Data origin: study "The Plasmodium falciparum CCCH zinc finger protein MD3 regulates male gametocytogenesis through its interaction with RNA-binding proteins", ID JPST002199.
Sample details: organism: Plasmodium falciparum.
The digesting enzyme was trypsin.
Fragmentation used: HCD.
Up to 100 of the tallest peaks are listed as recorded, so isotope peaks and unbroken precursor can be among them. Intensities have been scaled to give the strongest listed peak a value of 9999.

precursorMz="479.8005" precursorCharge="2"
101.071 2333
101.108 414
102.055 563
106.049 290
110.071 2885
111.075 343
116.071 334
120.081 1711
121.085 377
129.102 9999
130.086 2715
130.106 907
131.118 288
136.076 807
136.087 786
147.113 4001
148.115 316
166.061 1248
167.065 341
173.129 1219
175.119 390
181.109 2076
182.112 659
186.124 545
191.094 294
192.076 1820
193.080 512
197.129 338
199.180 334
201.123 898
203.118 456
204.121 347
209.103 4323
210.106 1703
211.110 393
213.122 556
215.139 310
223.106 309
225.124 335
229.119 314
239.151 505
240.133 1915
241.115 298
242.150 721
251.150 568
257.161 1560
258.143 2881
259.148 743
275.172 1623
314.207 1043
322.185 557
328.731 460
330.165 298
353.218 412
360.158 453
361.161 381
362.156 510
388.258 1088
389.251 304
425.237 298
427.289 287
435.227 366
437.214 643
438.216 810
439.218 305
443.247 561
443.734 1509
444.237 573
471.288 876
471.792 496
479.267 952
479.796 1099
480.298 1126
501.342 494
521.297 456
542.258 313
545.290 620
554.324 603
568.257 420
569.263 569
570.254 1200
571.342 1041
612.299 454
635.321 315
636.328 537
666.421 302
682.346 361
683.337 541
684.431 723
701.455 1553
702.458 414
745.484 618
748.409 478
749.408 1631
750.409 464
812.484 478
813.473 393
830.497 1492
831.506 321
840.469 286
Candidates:
1. KESLLLQK	98%
Formula: C43H79N11O13; Theoretical neutral mass: 957.5859 Da; Matched intensity: 49%; Bonds covered: 6 of 7; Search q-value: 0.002; Measured neutral mass: 957.586 Da; Order taken from the database: S3-L4
Peak assignments:
* 101.07 = Q immonium
* 101.11 = a1
* 102.06 = E immonium
* 129.10 = y1-H2O
* 130.09 = y1-NH3
* 130.11 = y1-H2O iso1
* 147.11 = y1
* 148.12 = y1 iso1
* 240.13 = b2-H2O
* 241.12 = b2-NH3
* 257.16 = y2-H2O
* 258.14 = b2
* 259.15 = b2 iso1
* 275.17 = y2
* 314.21 = int(SLL)
* 330.17 = int(ESL)
* 388.26 = y3
* 427.29 = int(SLLL)
* 443.25 = int(ESLL)
* 471.29 = p-NH3^2+
* 471.79 = p-NH3^2+ iso1
* 479.80 = p^2+
* 480.30 = p^2+ iso1
* 501.34 = y4
* 554.32 = b5-NH3
* 571.34 = b5
* 666.42 = b6-H2O
* 684.43 = b6
* 701.46 = y6
* 702.46 = y6 iso1
* 812.48 = b7
* 813.47 = y7-NH3
* 830.50 = y7
* 831.51 = y7 iso1